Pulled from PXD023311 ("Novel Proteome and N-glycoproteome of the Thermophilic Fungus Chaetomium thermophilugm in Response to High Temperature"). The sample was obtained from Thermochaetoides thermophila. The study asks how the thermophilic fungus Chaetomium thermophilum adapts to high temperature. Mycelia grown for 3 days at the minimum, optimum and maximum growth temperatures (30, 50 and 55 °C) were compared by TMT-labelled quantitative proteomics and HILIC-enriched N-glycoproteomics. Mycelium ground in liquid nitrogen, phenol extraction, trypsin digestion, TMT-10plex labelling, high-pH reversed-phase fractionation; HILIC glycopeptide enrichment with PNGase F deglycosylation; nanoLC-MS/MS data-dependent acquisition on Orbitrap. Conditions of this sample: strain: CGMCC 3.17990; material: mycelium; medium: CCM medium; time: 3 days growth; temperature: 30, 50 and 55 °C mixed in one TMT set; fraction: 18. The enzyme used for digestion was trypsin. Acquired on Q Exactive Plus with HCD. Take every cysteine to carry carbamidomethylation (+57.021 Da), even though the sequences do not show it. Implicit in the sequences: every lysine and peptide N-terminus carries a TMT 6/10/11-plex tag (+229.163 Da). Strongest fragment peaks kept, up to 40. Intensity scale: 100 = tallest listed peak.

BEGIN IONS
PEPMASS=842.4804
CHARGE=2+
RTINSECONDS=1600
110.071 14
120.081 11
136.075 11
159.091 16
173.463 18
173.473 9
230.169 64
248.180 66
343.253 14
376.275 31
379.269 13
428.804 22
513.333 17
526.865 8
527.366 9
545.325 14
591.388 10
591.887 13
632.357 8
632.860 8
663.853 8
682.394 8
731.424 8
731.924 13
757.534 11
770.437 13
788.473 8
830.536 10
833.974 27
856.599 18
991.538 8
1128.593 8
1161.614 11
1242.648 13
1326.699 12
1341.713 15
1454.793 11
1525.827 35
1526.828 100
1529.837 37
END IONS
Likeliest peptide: LVNHFVAEFK plus a sodium ion in place of a proton (+21.982 Da), site not determined (prob. 0.90)
Species: Chaetomium thermophilum; Precursor neutral mass: 1682.946 Da
What each peak is: 110.071 [imm. H]; 120.081 [imm. F]; 230.169 [tag ion]; 343.253 [b1]; 376.275 [y1]; 833.974 [parent-NH3 2+]; 991.538 [y6]; 1128.593 [y7]; 1161.614 [b8]; 1242.648 [y8]; 1341.713 [y9]